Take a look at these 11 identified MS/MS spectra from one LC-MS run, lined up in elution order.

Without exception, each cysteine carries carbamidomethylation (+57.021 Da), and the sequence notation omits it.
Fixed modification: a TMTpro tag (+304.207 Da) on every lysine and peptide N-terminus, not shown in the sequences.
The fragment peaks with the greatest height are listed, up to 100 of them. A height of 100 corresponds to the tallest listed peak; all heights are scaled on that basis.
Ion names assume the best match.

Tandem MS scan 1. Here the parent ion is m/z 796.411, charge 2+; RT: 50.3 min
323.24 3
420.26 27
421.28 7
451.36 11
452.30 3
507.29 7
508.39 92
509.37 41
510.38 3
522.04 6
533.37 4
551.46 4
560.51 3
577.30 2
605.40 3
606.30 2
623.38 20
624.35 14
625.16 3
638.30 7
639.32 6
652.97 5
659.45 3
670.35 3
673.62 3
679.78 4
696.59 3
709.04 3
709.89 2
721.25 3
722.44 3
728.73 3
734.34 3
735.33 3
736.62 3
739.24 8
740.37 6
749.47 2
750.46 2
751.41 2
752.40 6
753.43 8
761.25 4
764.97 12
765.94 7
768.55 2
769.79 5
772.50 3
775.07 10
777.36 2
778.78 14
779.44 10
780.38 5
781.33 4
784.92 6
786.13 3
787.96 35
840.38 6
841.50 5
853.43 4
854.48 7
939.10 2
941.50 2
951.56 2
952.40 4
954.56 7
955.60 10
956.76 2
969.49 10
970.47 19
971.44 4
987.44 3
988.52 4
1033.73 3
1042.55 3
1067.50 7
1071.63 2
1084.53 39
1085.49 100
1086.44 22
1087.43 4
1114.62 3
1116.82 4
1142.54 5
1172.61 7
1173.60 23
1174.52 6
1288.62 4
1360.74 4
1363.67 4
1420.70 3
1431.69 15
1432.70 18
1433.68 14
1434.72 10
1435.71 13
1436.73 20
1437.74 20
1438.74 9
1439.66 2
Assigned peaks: 420.26 = b1, 421.28 = b1 isotope, 451.36 = y1, 452.30 = y1 isotope, 507.29 = b2, 508.39 = y2, 509.37 = y2 isotope, 605.40 = y3-H2O, 623.38 = y3, 638.30 = b3, 734.34 = y4-H2O, 752.40 = y4, 840.38 = b5, 853.43 = y5, 941.50 = a6, 951.56 = b6-H2O, 954.56 = y6, 969.49 = b6, 1084.53 = b7, 1085.49 = y7, 1086.44 = y7 isotope, 1172.61 = y8
Peptide call: DSMTTEN[+0.9840]GK (99%)
Modifications: deamidation on N7
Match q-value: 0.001

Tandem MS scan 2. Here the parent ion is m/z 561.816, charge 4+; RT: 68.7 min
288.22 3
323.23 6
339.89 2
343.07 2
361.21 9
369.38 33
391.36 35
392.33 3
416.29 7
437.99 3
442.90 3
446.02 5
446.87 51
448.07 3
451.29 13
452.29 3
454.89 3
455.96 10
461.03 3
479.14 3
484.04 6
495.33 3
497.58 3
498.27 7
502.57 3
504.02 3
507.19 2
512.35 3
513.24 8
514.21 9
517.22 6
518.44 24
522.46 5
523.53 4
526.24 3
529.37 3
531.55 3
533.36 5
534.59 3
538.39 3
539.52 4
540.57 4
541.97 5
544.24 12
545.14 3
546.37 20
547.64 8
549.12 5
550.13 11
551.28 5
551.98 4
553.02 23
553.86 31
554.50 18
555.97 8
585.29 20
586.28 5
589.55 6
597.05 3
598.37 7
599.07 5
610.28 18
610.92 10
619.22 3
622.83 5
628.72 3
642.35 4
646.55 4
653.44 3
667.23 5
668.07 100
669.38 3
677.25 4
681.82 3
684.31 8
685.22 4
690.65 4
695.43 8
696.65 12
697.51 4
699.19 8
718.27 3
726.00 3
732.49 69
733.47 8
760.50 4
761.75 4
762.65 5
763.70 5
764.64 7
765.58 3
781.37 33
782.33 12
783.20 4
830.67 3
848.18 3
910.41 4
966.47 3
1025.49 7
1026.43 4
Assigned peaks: 361.21 = y2, 369.38 = b1++, 391.36 = y6++, 446.87 = y7-H2O++, 455.96 = y7++, 498.27 = y3, 518.44 = b4++, 553.86 = b5++, 585.29 = y4, 586.28 = y4 isotope, 610.28 = b6++, 668.07 = b7++, 684.31 = y5, 685.22 = y5 isotope, 732.49 = b8++, 781.37 = y6, 782.33 = y6 isotope, 910.41 = y7, 1025.49 = y8, 1026.43 = y8 isotope
Peptide call: KPSNALDEPVSHWR (99%)
Modifications: only the fixed ones
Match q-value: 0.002

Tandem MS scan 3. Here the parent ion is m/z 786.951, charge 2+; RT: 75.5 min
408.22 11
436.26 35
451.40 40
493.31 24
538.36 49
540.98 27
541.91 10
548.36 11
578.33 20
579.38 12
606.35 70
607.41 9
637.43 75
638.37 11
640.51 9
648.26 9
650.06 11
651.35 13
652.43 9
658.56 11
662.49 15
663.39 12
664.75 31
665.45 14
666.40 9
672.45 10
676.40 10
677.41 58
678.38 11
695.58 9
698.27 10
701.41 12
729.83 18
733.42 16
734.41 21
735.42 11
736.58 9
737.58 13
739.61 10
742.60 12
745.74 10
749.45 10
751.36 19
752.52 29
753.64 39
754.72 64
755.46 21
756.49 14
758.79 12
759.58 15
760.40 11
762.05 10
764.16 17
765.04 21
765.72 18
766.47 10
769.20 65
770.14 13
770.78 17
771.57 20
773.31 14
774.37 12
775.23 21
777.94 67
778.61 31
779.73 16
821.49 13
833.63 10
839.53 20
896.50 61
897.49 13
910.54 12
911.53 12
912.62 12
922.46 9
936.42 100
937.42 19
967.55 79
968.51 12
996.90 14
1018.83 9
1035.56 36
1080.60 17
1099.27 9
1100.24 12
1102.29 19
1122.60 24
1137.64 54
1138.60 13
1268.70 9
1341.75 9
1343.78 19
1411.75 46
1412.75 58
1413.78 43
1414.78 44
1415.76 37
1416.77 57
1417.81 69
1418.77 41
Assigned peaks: 408.22 = a1, 436.26 = b1, 451.40 = y1, 493.31 = b2, 538.36 = y2, 540.98 = y8++, 578.33 = a3, 606.35 = b3, 607.41 = b3 isotope, 637.43 = y3, 638.37 = y3 isotope, 677.41 = b4, 678.38 = b4 isotope, 734.41 = b5, 752.52 = y4, 777.94 = precursor-H2O++, 821.49 = b6, 839.53 = y5, 896.50 = y6, 897.49 = y6 isotope, 936.42 = b7, 937.42 = b7 isotope, 967.55 = y7, 968.51 = y7 isotope, 1035.56 = b8, 1080.60 = y8, 1122.60 = b9, 1137.64 = y9, 1138.60 = y9 isotope
Peptide call: MGIAGSDVSK (99%)
Modifications: only the fixed ones
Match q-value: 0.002

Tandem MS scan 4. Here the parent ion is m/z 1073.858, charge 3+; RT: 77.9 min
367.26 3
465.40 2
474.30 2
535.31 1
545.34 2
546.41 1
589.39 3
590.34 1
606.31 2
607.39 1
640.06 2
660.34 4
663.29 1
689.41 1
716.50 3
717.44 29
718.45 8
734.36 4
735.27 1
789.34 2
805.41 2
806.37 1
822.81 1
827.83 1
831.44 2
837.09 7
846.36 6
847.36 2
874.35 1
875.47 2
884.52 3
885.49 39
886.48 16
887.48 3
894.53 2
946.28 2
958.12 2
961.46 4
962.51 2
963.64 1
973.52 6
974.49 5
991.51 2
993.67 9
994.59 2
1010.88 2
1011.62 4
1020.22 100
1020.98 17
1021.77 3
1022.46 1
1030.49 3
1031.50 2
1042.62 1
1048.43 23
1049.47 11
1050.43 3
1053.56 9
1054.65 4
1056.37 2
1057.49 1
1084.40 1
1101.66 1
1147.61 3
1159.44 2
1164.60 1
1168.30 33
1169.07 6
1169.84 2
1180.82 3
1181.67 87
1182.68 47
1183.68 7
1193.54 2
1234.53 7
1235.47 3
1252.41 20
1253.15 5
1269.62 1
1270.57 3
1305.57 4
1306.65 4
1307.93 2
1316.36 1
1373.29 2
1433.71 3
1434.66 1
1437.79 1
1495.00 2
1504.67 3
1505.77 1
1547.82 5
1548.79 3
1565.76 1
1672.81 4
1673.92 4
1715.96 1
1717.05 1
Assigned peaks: 474.30 = y6, 545.34 = y7, 589.39 = b3, 590.34 = b3 isotope, 660.34 = y8, 717.44 = b4 or y16++, 789.34 = y9, 837.09 = y19++, 846.36 = y10, 847.36 = y10 isotope, 885.49 = b6, 886.48 = b6 isotope, 961.46 = y11, 993.67 = b18++, 1020.22 = y23++, 1030.49 = y12-H2O, 1031.50 = y12-H2O isotope, 1048.43 = y12, 1049.47 = y12 isotope, 1053.56 = b8, 1054.65 = b8 isotope, 1147.61 = y13, 1168.30 = y26++, 1181.67 = b9, 1182.68 = b9 isotope, 1234.53 = y14, 1235.47 = y14 isotope, 1252.41 = y28++, 1305.57 = y15, 1306.65 = y15 isotope, 1433.71 = y16, 1434.66 = y16 isotope, 1504.67 = y17, 1505.77 = y17 isotope, 1547.82 = b13, 1548.79 = b13 isotope, 1672.81 = y19, 1673.92 = y19 isotope
Peptide call: GNLQPAPAQPPGDPAAQASVSN[+0.9840]GEDAGGGAGR (95%)
Modifications: deamidation on N22
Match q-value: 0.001

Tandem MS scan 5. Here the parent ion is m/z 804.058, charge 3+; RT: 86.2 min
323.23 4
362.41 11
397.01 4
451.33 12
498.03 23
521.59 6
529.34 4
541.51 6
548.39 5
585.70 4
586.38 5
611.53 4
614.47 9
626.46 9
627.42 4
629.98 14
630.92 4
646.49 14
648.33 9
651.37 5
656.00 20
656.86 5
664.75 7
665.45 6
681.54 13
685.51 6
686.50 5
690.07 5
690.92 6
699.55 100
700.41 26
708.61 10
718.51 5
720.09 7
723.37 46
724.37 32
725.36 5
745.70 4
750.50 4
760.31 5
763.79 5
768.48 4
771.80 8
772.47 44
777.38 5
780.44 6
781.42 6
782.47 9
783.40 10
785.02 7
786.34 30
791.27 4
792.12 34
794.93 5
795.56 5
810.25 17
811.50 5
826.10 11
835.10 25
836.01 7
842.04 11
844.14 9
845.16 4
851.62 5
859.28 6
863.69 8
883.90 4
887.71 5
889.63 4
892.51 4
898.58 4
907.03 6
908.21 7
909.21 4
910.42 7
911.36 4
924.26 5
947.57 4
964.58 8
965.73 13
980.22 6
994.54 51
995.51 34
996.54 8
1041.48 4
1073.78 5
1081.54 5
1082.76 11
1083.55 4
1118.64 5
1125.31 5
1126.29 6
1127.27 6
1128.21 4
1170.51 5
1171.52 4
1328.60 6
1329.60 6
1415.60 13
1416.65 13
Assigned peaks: 362.41 = y7++, 498.03 = y10++, 529.34 = y5, 614.47 = b8++, 626.46 = y6, 627.42 = y6 isotope, 699.55 = b10-H2O++, 708.61 = b10++, 723.37 = y7, 750.50 = y15++, 781.42 = b4, 810.25 = y8, 835.10 = b13-H2O++, 844.14 = b13++, 910.42 = b5, 911.36 = b5 isotope, 994.54 = y10, 995.51 = y10 isotope, 1041.48 = b6, 1081.54 = y11, 1082.76 = b18++, 1170.51 = b7, 1171.52 = b7 isotope, 1328.60 = b9, 1329.60 = b9 isotope, 1415.60 = b10, 1416.65 = b10 isotope
Peptide call: EAFEEMEGTSPSSPPPSVAR at M+1 (99%)
Modifications: only the fixed ones
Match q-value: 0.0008

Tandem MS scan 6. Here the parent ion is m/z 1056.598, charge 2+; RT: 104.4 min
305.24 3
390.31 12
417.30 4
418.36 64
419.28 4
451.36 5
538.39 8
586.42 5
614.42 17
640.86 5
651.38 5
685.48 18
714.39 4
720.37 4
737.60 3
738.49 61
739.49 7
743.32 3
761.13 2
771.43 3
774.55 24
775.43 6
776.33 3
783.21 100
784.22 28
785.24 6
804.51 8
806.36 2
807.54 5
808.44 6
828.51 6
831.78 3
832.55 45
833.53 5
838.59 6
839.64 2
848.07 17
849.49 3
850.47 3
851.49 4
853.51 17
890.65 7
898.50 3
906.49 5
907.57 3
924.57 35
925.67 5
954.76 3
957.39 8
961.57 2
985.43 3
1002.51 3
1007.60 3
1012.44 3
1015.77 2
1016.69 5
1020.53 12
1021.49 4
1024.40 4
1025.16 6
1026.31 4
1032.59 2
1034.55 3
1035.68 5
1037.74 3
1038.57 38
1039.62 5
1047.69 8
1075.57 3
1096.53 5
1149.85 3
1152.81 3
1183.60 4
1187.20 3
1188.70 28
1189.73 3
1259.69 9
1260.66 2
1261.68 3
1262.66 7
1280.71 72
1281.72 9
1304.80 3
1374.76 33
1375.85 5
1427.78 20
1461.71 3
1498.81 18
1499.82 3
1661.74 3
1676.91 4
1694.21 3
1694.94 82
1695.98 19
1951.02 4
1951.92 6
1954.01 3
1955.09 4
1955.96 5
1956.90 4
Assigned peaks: 390.31 = a1, 418.36 = b1, 419.28 = b1 isotope, 451.36 = y1, 538.39 = y2, 586.42 = a3, 614.42 = b3, 640.86 = y10++, 651.38 = y3, 685.48 = b4, 714.39 = y11++, 738.49 = y4, 739.49 = y4 isotope, 804.51 = a5, 832.55 = b5, 833.53 = b5 isotope, 848.07 = y14++, 853.51 = y5, 906.49 = y6-H2O, 924.57 = y6, 925.67 = y6 isotope, 1016.69 = b7, 1047.69 = precursor-H2O++, 1096.53 = y8, 1183.60 = y9, 1188.70 = b9, 1189.73 = b9 isotope, 1259.69 = b10, 1260.66 = b10 isotope, 1262.66 = y10-H2O, 1280.71 = y10, 1281.72 = y10 isotope, 1374.76 = b11, 1375.85 = b11 isotope, 1427.78 = y11, 1461.71 = b12, 1498.81 = y12, 1499.82 = y12 isotope, 1676.91 = y14-H2O, 1694.94 = y14, 1695.98 = y14 isotope
Peptide call: IPVAFPSGDAN[+0.9840]SLSK (99%)
Modifications: deamidation on N11
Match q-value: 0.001

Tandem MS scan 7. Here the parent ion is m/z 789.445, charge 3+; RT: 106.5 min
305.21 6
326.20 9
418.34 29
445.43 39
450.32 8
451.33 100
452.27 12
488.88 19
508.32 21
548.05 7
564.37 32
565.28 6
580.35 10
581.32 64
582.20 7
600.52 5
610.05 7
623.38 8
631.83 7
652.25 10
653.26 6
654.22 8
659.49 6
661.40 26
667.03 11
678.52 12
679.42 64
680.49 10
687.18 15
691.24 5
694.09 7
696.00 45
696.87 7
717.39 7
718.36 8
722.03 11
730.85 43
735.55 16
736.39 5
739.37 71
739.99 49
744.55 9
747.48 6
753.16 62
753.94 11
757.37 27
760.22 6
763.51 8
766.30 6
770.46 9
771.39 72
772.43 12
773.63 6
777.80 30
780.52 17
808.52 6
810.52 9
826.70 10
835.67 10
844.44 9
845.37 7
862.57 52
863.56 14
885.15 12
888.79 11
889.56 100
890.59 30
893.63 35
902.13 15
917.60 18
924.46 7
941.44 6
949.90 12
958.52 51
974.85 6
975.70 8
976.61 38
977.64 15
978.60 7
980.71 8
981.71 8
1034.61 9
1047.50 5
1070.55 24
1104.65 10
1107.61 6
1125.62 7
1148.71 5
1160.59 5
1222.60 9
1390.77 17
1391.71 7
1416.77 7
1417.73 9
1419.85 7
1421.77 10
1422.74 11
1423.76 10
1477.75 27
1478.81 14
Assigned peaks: 418.34 = b1, 445.43 = y5++, 451.33 = y1, 452.27 = y1 isotope, 488.88 = y6++, 564.37 = y2, 565.28 = y2 isotope, 581.32 = b2, 582.20 = b2 isotope, 610.05 = y8++, 631.83 = b9++, 661.40 = y3-H2O or b3-NH3, 667.03 = y9++, 678.52 = b3, 679.42 = y3, 680.49 = y3 isotope, 696.00 = b10++, 739.37 = b11++, 753.16 = y11++, 763.51 = a4, 844.44 = b13++ or b5-H2O, 862.57 = b5, 863.56 = b5 isotope, 889.56 = y5, 890.59 = y5 isotope, 893.63 = y14++, 902.13 = b14++, 958.52 = b15++, 976.61 = y6, 1034.61 = b7, 1104.65 = y7, 1148.71 = b8, 1390.77 = b10, 1391.71 = b10 isotope, 1477.75 = b11, 1478.81 = b11 isotope
Peptide call: LYPIAN[+0.9840]GNNQSPIDIK (99%)
Modifications: deamidation on N6

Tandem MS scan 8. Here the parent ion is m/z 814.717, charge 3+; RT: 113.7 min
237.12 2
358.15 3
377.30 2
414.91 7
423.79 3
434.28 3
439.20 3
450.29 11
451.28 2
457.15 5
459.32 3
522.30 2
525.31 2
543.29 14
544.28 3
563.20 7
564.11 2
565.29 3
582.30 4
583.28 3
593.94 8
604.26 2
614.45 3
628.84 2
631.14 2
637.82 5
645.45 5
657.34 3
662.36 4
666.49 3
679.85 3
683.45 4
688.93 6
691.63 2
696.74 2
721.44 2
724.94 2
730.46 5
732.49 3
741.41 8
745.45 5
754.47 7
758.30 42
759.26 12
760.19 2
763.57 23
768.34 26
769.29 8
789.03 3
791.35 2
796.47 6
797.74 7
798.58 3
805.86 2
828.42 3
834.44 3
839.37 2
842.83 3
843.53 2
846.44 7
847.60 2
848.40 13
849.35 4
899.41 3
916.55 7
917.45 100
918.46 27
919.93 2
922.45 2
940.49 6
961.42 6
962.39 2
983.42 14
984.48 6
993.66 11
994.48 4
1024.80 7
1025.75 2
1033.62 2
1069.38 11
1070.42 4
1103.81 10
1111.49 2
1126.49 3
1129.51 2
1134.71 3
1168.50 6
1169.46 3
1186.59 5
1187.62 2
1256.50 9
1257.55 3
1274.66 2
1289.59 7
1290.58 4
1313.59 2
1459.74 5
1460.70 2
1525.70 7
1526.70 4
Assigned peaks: 377.30 = y3, 434.28 = b1, 563.20 = y5, 564.11 = y5 isotope, 565.29 = y11++, 593.94 = y12++, 604.26 = b3, 662.36 = y6, 741.41 = b11++, 791.35 = y7, 834.44 = b5, 848.40 = y8, 849.35 = y8 isotope, 961.42 = y9, 962.39 = y9 isotope, 1069.38 = b18++, 1129.51 = y11, 1186.59 = y12, 1187.62 = y12 isotope, 1256.50 = b8, 1257.55 = b8 isotope, 1313.59 = b9
Peptide call: ELGDDCN[+0.9840]FGPALGEVGEAMR (85%)
Modifications: deamidation on N7
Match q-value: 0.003

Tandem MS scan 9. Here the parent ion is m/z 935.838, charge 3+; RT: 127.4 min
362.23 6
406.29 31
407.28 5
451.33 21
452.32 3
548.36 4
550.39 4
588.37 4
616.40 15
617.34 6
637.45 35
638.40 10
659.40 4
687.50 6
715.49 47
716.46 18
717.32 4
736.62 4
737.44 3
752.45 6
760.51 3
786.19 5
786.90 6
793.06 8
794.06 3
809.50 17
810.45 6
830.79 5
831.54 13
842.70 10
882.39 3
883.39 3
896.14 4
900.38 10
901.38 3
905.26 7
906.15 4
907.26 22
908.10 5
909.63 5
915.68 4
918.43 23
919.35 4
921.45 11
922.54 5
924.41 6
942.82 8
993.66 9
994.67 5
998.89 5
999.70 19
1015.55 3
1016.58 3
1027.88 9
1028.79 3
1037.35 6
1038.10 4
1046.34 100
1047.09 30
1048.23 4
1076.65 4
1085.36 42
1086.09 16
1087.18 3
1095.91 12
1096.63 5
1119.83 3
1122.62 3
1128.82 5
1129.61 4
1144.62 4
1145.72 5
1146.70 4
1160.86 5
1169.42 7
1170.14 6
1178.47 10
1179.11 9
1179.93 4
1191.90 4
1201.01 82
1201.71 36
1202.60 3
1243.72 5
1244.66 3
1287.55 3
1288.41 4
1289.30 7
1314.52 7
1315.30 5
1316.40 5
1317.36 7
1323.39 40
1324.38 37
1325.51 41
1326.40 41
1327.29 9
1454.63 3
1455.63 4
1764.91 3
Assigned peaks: 406.29 = b1, 407.28 = b1 isotope, 451.33 = y1, 452.32 = y1 isotope, 550.39 = y2, 588.37 = a3, 616.40 = b3, 617.34 = b3 isotope, 637.45 = y3, 638.40 = y3 isotope, 687.50 = a4, 715.49 = b4, 716.46 = b4 isotope, 752.45 = y4, 809.50 = y5, 810.45 = y5 isotope, 907.26 = b14++, 942.82 = b15++, 993.66 = y7, 994.67 = y7 isotope, 1027.88 = b17++, 1046.34 = y17++, 1085.36 = b18++, 1095.91 = y18++, 1144.62 = y8, 1145.72 = b8, 1146.70 = b8 isotope, 1178.47 = b20++, 1201.01 = y20++, 1243.72 = y9, 1244.66 = y9 isotope
Peptide call: TPLVPGFECSGIVEALGDSVK + a sodium ion in place of a proton (+21.982 Da) (site open) (90%)

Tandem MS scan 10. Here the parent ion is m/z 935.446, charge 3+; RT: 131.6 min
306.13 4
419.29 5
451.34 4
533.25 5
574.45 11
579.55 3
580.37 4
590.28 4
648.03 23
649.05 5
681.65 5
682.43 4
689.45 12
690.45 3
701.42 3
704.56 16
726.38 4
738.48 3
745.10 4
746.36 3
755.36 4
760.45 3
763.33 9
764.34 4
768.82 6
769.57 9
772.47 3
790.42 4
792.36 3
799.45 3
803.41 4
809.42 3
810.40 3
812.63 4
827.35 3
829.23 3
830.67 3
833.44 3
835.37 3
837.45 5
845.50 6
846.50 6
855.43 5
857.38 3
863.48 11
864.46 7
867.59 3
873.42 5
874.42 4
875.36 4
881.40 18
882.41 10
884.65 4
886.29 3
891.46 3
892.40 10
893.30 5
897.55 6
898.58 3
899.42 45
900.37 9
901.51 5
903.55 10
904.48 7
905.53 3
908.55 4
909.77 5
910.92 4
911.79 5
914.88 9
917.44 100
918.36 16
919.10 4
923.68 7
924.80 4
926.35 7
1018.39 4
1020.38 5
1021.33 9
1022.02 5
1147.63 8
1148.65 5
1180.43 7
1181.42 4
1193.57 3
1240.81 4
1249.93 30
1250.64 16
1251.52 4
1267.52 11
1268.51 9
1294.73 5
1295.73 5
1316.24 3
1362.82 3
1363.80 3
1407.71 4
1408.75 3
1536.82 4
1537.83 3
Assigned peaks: 306.13 = y2, 419.29 = y3, 533.25 = y4, 574.45 = b8++, 590.28 = b3, 648.03 = b9++, 689.45 = b4, 690.45 = b4 isotope, 704.56 = b10++, 755.36 = y12++, 763.33 = y6, 764.34 = y6 isotope, 772.47 = b5-H2O, 790.42 = b5, 875.36 = y7-NH3, 892.40 = y7, 903.55 = b6, 904.48 = b6 isotope, 1020.38 = y8, 1021.33 = b15++, 1147.63 = b8, 1148.65 = b8 isotope, 1180.43 = y9, 1181.42 = y9 isotope, 1249.93 = b19++, 1267.52 = y10, 1268.51 = y10 isotope, 1294.73 = b9, 1295.73 = b9 isotope, 1407.71 = b10, 1408.75 = b10 isotope, 1536.82 = b11, 1537.83 = b11 isotope
Peptide call: DGIVTLDEFLESCQEDDNIMR at M+1 (98%)
Modifications: only the fixed ones
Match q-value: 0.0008

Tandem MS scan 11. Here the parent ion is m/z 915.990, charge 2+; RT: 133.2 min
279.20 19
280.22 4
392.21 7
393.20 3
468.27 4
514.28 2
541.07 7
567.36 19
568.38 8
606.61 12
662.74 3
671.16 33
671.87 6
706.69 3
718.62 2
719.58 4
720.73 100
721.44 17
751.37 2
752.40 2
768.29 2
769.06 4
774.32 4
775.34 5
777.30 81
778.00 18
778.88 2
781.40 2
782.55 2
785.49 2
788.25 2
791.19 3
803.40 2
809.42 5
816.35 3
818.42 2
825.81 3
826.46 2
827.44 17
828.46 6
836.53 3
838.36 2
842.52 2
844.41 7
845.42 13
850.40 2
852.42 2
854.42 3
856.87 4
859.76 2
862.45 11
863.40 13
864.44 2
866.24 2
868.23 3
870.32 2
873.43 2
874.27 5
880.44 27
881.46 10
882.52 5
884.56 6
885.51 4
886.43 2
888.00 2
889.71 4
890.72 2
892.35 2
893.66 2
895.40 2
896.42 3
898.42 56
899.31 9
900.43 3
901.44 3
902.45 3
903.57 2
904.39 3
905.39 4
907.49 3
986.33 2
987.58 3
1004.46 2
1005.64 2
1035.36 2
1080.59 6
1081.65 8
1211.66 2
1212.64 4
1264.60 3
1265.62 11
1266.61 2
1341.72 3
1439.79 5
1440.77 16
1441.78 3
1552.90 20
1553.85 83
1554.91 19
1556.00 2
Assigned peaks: 279.20 = y2, 392.21 = y3, 393.20 = y3 isotope, 468.27 = b1, 567.36 = b2, 568.38 = b2 isotope, 751.37 = y6, 809.42 = b4-H2O, 827.44 = b4, 828.46 = b4 isotope, 884.56 = b5, 885.51 = b5 isotope, 1004.46 = y9, 1080.59 = b7, 1211.66 = b8, 1264.60 = y11, 1439.79 = b10, 1552.90 = b11
Peptide call: YVPYGPVMEVLPY (90%)
Modifications: only the fixed ones
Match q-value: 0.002

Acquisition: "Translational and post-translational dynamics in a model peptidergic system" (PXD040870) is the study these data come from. Sample: Rattus norvegicus. The sample: strain: Sprague Dawley; material: supraoptic nucleus (neuronal cell bodies); group: treatments mixed within TMT plex: control and 48 h water deprivation; fraction: 12. The digest was prepared with trypsin. How were the spectra acquired? On Orbitrap Fusion Lumos, using CID. Expect fragment mass errors of up to 0.5 m/z.